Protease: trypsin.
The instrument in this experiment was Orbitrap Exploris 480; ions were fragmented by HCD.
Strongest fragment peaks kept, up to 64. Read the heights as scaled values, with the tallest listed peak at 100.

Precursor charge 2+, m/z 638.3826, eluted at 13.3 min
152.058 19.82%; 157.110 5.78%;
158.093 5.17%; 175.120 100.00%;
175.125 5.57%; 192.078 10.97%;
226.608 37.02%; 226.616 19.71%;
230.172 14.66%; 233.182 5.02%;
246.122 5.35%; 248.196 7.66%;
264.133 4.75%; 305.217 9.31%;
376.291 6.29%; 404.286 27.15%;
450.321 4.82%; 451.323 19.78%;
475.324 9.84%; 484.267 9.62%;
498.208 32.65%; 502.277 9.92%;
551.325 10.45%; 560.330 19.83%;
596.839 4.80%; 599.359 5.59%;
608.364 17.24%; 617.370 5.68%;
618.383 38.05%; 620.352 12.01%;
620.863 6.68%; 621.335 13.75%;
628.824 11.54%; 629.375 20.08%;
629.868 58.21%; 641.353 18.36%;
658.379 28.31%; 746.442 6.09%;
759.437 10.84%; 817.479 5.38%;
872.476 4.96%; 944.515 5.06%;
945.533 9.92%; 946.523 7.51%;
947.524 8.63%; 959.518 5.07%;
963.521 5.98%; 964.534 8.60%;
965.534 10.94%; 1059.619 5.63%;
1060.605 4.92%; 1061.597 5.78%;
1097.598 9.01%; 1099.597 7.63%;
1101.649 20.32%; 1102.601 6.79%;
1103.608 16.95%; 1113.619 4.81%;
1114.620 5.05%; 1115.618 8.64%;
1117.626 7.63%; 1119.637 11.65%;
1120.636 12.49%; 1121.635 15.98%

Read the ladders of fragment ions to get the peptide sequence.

For precursor m/z 638.3826 and charge 2+: neutral mass 1274.751 Da.

We read the y series from the C-terminus, starting from water plus a proton (19.018):
y1 175.120: +156.102 = R
y(n) 658.379: +483.259 = a stretch of undetermined residues
y(n) 872.476: +214.097 = possibly D + V (order not shown)
Intact peptide (MH+) less the final y ion: 403.28 = V with the terminal +304.21

Series: b; read from: N-terminus; start: a proton (1.007):
b1 404.286: +403.279 = V with the terminal +304.21
b3 618.383: +214.097 = possibly D + V (order not shown)
b4 746.442: +128.059 = Q
b5 817.479: +71.037 = A
b6 945.533: +128.054 = Q
b7 1101.649: +156.116 = R
Gap from the last b ion to MH+ - H2O: 156.10 = R

Putting the steps together: [TMTpro]-V<214.097>QAQRR. This is not a full sequence.

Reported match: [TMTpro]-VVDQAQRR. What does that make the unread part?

214.097 Da is VD, whose residues add up to 214.095.
Total: 1274.738 Da calculated, 1274.751 Da from the precursor.

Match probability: 98%
Identified fragments: 157.110 = y_1-H2O, 158.093 = y_1-NH3, 175.120 = y_1, 305.217 = whole tag, 376.291 = a_1, 404.286 = b_1, 484.267 = int(QAQR), 551.325 = b_7 2+, 618.383 = b_3, 629.375 = precursor-H2O 2+, 629.868 = precursor-NH3 2+, 641.353 = y_5-NH3, 658.379 = y_5, 746.442 = b_4, 817.479 = b_5, 872.476 = y_7, 945.533 = b_6, 1101.649 = b_7